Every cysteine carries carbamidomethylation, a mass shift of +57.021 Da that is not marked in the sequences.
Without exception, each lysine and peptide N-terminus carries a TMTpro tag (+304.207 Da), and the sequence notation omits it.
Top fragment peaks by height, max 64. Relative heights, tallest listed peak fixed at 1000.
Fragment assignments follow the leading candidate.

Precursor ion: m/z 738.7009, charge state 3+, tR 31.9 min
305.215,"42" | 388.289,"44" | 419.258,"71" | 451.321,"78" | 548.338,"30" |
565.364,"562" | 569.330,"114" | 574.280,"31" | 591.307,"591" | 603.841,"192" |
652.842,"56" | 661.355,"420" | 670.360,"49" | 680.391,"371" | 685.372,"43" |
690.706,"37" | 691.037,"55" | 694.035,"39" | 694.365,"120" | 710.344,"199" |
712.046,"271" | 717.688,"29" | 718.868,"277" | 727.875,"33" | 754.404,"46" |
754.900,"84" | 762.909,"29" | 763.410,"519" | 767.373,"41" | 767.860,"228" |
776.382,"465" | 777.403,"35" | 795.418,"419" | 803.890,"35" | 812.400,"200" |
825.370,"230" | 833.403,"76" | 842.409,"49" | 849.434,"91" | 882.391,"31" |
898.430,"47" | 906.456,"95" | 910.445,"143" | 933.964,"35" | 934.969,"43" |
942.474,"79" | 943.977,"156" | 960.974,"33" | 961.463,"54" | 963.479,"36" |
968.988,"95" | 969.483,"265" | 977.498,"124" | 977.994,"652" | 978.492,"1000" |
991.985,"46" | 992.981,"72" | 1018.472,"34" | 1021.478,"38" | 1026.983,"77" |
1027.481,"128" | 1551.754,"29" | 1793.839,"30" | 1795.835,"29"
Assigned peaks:
mz,ion
305.215,cleaved tag
419.258,b1
451.321,y1
548.338,y2-NH3
565.364,y2
569.330,b5++
574.280,b3-NH3
591.307,b3
603.841,b6-H3PO4++
661.355,b7-H3PO4++
680.391,y3
710.344,b7++
718.868,b8-H3PO4++
763.410,y8-H3PO4++
767.860,b8++
776.382,b9-H3PO4++
777.403,y4-H2O
795.418,y4
803.890,y8-NH3++
812.400,y8++
825.370,b9++
833.403,b10-H3PO4++
849.434,y10-H3PO4++
882.391,b10++
898.430,y10++
910.445,y5
1551.754,b9-H3PO4
1795.835,y10
Suggested sequence: NGDNKS(ph)DDDNK
Confidence: almost certain
Mods: phosphorylation on S6
Molecular formula: C69[13C]21H148N19[15N]6O36P
Error: +1.2 ppm
Share of listed intensity explained: 57%
Bonds covered: 8 of 10
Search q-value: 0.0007
From protein: Uncharacterized protein (PF3D7_0507800, Q8I425)
Taxon: Plasmodium falciparum
Observed mass: 2213.081 Da
Order not fixed by the main ion series: G2-D3, N4-K5

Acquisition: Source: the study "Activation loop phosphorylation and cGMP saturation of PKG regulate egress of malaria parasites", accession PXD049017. Derived from Plasmodium falciparum 3D7. Experimental condition: strain: 3D7; material: schizonts; treatment: compound 2 for 2 h then washout for 15 min; extract: phosphopeptides (SMOAC TiO2 and Fe-NTA), high pH reversed-phase fraction; tmt mix: PKG-GFP control, pkg T695A and pkg T695E lines (rapamycin treated), 3 biological x 2 technical replicates; fraction: 4. Peptides were generated by digestion with trypsin. Instrument: Orbitrap Eclipse (fragmentation by CID).